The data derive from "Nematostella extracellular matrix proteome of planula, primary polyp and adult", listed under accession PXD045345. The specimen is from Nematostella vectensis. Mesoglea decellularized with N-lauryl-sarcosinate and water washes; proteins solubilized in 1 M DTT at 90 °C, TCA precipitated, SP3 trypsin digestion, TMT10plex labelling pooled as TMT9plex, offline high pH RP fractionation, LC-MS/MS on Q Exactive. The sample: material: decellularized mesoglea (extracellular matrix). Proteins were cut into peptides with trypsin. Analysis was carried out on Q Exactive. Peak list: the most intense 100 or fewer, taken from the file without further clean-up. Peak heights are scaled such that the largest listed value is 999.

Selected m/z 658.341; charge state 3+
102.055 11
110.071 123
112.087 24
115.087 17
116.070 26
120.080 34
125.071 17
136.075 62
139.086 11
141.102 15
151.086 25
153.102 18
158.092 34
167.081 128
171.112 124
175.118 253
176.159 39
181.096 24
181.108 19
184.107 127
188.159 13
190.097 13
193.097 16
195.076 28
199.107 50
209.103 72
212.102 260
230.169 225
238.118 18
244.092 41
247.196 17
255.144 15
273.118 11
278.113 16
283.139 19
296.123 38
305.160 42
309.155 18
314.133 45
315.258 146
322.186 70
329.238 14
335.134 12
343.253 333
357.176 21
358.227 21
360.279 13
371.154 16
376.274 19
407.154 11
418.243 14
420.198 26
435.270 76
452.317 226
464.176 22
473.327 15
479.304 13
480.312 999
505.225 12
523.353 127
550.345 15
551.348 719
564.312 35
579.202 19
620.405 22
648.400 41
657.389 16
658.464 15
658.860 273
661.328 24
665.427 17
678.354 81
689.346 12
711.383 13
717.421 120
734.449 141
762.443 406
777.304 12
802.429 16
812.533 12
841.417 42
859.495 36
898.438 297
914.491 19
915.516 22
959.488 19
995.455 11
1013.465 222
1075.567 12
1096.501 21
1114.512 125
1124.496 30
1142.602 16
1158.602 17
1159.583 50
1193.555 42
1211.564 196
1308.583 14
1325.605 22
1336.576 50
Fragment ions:
* 175.118 = y1 +R
* 322.186 = y2 +F
* 435.270 = y3 +I
* 564.312 = y4 +E
* 678.354 = y5 +N
* 841.417 = y6 +Y
* 898.438 = y7 +G
* 1013.465 = y8 +D
* 1114.512 = y9 +T
* 1211.564 = y10 +P
* 1325.605 = y11 +N
* 343.253 = b1 +[+229.1629]-I
* 480.312 = b2 +H
* 551.348 = b3 +A
* 648.400 = b4 +P
* 762.443 = b5 +N
* 859.495 = b6 +P
* 1075.567 = b8 +TD
* 158.092 = y1-NH3
* 305.160 = y2-NH3
* 418.243 = y3-NH3
* 661.328 = y5-NH3
* 995.455 = y8-H2O
* 1096.501 = y9-H2O
* 1193.555 = y10-H2O
* 1308.583 = y11-NH3
* 315.258 = a1
* 452.317 = a2
* 523.353 = a3
* 620.405 = a4
* 734.449 = a5
* 171.112 = int(PT-CO)
* 181.096 = int(PT-H2O)
* 181.108 = int(HA-CO)
* 184.107 = int(PN-CO)
* 199.107 = int(PT)
* 209.103 = int(HA)
* 212.102 = int(PN)
* 244.092 = int(NE)
* 278.113 = int(YN)
* 283.139 = int(APN)
* 296.123 = int(PTD-H2O)
* 309.155 = int(PNP)
* 314.133 = int(PTD)
* 335.134 = int(GYN)
* 357.176 = int(NEI)
* 371.154 = int(PTDG)
* 407.154 = int(YNE)
* 420.198 = int(HAPN)
* 464.176 = int(GYNE)
* 102.055 = imm. E
* 110.071 = imm. H
* 112.087 = imm. R-NH3
* 120.080 = imm. F
* 136.075 = imm. Y
* 230.169 = whole tag
Assignment: [+229.1629]-IHAPNPTDGYNEIFR
Certainty: confident, 99%
Modifications: a TMT 6/10/11-plex tag on the N-terminus; Monoisotopic mass: 1972.0006 Da; Matched intensity: 83%; Bonds covered: 14 of 14; Protein: Uncharacterized protein (NEMVEDRAFT_v1g243058, A7S5T2); Protein positions: 182-196; Protein's organism: Nematostella vectensis; Order not fixed by the main ion series: none